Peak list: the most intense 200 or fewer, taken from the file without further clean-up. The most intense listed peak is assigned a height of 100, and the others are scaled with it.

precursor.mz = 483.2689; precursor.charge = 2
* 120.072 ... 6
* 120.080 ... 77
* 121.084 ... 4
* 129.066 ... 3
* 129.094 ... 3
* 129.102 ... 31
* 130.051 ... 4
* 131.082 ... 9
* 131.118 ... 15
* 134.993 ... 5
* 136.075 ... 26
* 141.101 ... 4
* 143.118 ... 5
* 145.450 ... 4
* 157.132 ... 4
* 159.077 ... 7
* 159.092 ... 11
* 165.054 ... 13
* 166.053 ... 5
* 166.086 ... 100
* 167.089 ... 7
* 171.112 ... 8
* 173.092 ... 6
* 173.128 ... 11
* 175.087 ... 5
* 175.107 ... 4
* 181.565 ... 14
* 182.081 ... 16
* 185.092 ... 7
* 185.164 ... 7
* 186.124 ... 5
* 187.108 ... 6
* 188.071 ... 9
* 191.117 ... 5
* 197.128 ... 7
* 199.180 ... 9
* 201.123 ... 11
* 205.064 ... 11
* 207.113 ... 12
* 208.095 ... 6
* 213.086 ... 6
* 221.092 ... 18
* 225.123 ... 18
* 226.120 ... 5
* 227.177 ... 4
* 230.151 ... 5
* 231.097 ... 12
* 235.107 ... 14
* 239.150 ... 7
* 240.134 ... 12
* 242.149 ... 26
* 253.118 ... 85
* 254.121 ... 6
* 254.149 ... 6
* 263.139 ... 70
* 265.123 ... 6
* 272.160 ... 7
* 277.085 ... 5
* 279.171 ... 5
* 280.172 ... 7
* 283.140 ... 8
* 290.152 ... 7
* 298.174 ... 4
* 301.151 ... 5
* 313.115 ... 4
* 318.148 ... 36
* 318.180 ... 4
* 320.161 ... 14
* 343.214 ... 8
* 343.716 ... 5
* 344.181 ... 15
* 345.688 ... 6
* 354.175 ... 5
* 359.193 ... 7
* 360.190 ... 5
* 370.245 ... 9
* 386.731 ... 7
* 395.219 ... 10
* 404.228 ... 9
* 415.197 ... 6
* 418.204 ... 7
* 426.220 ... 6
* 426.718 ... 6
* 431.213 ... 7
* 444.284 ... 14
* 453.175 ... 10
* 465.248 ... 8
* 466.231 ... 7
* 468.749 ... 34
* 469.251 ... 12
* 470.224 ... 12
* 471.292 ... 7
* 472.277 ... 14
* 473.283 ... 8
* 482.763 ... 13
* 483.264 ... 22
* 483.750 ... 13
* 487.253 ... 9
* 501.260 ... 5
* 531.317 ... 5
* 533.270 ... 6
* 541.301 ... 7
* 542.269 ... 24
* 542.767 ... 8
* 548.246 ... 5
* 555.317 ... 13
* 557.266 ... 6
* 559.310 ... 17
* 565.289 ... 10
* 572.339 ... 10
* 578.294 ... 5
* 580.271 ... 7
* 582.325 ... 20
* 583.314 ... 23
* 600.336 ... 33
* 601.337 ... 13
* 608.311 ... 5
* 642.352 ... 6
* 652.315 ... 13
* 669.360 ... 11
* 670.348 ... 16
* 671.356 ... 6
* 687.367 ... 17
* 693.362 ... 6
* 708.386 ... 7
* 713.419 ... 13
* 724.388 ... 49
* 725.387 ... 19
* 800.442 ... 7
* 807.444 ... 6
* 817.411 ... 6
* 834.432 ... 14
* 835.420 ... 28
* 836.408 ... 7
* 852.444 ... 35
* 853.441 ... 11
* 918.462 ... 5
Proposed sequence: IQKTEISF (0.99)
Cleavages seen: 7 of 7; From protein: Sodium/potassium-transporting ATPase subunit beta-1 (ATP1B1, P05026); Protein's organism: Homo sapiens; Precursor neutral mass: 964.523 Da; Order not shown by the fragments: none
Fragment assignments: 120.080 -> imm F, 121.084 -> imm F isotope, 166.086 -> y1, 167.089 -> y1 isotope, 225.123 -> b2-17, 235.107 -> y2-18, 242.149 -> b2, 253.118 -> y2, 254.121 -> y2 isotope, 344.181 -> internal TEI, 359.193 -> internal KTE, 370.245 -> b3, 431.213 -> internal TEIS, 471.292 -> b4, 472.277 -> internal KTEI, 473.283 -> internal KTEI isotope, 483.264 -> p^2, 487.253 -> internal QKTE, 572.339 -> a5, 582.325 -> b5-18, 583.314 -> b5-17, 600.336 -> b5, 601.337 -> b5 isotope, 713.419 -> b6, 724.388 -> y6, 725.387 -> y6 isotope, 834.432 -> y7-18, 835.420 -> y7-17, 852.444 -> y7, 853.441 -> y7 isotope

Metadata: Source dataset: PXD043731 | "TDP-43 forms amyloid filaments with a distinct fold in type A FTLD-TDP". The biological material was derived from Homo sapiens. The proteins underwent chymotrypsin digestion. Which instrument and fragmentation? Orbitrap Eclipse and HCD.